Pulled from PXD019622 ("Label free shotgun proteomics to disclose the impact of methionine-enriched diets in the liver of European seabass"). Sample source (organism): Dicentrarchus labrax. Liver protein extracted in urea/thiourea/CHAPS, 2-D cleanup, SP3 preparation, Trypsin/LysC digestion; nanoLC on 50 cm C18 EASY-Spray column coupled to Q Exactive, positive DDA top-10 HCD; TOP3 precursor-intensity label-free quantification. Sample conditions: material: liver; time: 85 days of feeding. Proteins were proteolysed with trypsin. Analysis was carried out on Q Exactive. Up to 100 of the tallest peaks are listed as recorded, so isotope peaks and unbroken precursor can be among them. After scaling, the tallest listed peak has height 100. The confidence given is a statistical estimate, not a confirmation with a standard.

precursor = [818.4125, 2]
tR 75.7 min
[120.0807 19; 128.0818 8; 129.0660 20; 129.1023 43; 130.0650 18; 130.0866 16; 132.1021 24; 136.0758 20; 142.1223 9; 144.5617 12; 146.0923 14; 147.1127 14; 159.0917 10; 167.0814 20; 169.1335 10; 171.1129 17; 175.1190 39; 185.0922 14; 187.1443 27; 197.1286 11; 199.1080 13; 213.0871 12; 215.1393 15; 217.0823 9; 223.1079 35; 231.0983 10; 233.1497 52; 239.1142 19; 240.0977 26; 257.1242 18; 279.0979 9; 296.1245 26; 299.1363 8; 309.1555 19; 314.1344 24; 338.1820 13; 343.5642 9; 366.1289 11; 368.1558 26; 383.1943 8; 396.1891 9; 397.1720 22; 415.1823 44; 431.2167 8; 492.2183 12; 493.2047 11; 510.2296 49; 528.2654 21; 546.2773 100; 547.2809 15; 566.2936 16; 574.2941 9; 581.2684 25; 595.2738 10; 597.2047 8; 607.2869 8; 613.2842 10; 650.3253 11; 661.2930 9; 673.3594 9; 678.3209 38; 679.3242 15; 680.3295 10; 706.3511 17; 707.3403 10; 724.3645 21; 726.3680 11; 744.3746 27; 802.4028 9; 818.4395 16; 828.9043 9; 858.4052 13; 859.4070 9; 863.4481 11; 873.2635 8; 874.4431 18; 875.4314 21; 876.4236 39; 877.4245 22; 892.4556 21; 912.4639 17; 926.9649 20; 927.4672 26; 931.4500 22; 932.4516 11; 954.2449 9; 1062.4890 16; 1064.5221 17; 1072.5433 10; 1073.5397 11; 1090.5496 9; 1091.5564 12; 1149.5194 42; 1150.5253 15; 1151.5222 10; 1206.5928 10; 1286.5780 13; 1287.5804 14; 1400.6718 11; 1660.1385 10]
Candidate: LTPPNSNPAPTPSETI
Assignment confidence: 0.90
Also possible: n/a
Modified residues: none
Calculated mass: 1634.8152 Da
Bond coverage: 6 of 15
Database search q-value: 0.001
Measured neutral mass: 1634.810 Da
Matched peaks:
ion	m/z
y1	132.1021
a2	187.1443
b2-H2O	197.1286
b2	215.1393
y2	233.1497
PSE-H2O internal	296.1245
PNS internal	299.1363
PPN internal	309.1555
PSE internal	314.1344
PTPS internal	383.1943
PPNS internal	396.1891
TPSE internal	415.1823
y4-H2O	431.2167
PPNSN internal	510.2296
y5-H2O	528.2654
y5	546.2773
y5 isotope	547.2809
PNSNPA internal	581.2684
PPNSNP internal	607.2869
PTPSET internal	613.2842
b7-H2O	706.3511
b7-NH3	707.3403
b7	724.3645
y7-H2O	726.3680
y7	744.3746
b9-H2O	874.4431
b9-NH3	875.4314
b9	892.4556
y9	912.4639
b11-H2O	1072.5433
b11-NH3	1073.5397
b11	1090.5496
b11 isotope	1091.5564